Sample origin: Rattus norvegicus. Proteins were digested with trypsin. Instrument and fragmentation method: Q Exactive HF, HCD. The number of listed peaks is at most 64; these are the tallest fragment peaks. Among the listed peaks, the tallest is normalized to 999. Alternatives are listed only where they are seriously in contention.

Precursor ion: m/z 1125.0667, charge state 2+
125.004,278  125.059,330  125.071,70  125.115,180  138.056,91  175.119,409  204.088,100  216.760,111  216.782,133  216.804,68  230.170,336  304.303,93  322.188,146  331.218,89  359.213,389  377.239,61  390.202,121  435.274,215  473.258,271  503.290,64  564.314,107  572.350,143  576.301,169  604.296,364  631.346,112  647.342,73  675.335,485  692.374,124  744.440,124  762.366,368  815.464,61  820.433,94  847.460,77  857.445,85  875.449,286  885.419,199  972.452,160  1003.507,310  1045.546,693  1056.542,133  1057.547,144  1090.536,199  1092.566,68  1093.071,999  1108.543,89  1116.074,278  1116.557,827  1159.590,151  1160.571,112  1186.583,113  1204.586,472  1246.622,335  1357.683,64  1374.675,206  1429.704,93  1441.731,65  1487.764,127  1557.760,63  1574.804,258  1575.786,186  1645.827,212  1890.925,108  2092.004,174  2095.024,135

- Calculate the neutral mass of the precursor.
  2248.119 Da, from (m/z − 1.00728) × 2.

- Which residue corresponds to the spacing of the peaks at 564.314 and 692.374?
  The match is glutamine (Q): gap 128.060, residue mass 128.059.

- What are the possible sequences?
  (tmt)-ENMASLQSNPQQQELFR (99%)

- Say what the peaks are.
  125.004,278[?]  125.059,330[?]  125.071,70[?]  125.115,180[?]  138.056,91[?]  175.119,409[y1]  204.088,100[?]  216.760,111[?]  216.782,133[?]  216.804,68[?]  230.170,336[whole tag]  304.303,93[?]  322.188,146[y2]  331.218,89[a1]  359.213,389[b1]  377.239,61[?]  390.202,121[int(ELF)]  435.274,215[y3]  473.258,271[b2]  503.290,64[?]  564.314,107[y4]  572.350,143[?]  576.301,169[a3]  604.296,364[b3]  631.346,112[?]  647.342,73[a4]  675.335,485[b4]  692.374,124[y5]  744.440,124[?]  762.366,368[b5]  815.464,61[?]  820.433,94[y6]  847.460,77[a6]  857.445,85[b6-H2O]  875.449,286[b6]  885.419,199[?]  972.452,160[?]  1003.507,310[b7]  1045.546,693[y8]  1056.542,133[?]  1057.547,144[?]  1090.536,199[b8]  1092.566,68[?]  1093.071,999[?]  1108.543,89[?]  1116.074,278[precursor-H2O²⁺]  1116.557,827[precursor-NH3²⁺]  1159.590,151[y9]  1160.571,112[?]  1186.583,113[b9-H2O]  1204.586,472[b9]  1246.622,335[y10]  1357.683,64[?]  1374.675,206[y11]  1429.704,93[b11]  1441.731,65[?]  1487.764,127[y12]  1557.760,63[b12]  1574.804,258[y13]  1575.786,186[?]  1645.827,212[y14]  1890.925,108[y16]  2092.004,174[?]  2095.024,135[?]